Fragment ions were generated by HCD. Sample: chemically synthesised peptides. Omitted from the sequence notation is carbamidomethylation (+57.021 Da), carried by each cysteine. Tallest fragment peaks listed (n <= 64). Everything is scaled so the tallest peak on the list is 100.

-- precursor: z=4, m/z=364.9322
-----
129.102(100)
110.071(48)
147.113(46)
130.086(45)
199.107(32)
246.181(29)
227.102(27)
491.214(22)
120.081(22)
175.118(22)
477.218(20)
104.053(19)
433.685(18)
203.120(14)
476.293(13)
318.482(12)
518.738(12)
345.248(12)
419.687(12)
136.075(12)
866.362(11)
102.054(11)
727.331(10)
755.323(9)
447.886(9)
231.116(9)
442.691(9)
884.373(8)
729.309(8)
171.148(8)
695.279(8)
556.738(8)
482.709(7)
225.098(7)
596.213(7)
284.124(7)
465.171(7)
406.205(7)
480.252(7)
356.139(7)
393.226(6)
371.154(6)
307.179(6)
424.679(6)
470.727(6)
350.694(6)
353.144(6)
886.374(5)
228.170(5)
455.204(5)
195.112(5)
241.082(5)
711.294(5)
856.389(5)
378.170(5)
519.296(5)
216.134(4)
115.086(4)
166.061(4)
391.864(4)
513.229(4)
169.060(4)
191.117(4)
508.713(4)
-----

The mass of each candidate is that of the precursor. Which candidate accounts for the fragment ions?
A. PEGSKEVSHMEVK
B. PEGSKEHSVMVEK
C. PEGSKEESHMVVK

C. Matches among the b and y ions: 6 for A, 5 for B and 12 for C.

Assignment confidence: high, 99%
Fragment assignments: 102.054 (immonium E); 104.053 (immonium M); 110.071 (immonium H); 129.102 (y1-H2O); 130.086 (y1-NH3); 147.113 (y1); 199.107 (a2); 203.120 (int(MV-CO)); 216.134 (int(SK)); 225.098 (int(SH)); 227.102 (b2); 228.170 (y2-H2O); 231.116 (int(MV)); 246.181 (y2); 284.124 (b3); 307.179 (y5++); 345.248 (y3); 350.694 (y6++); 353.144 (b4-H2O); 356.139 (int(SHM)); 371.154 (b4); 391.864 (y10+++); 406.205 (y7-H2O++); 455.204 (int(SHMV)); 470.727 (y8-H2O++); 476.293 (y4); 482.709 (b9-NH3++); 491.214 (b9++); 556.738 (b10++)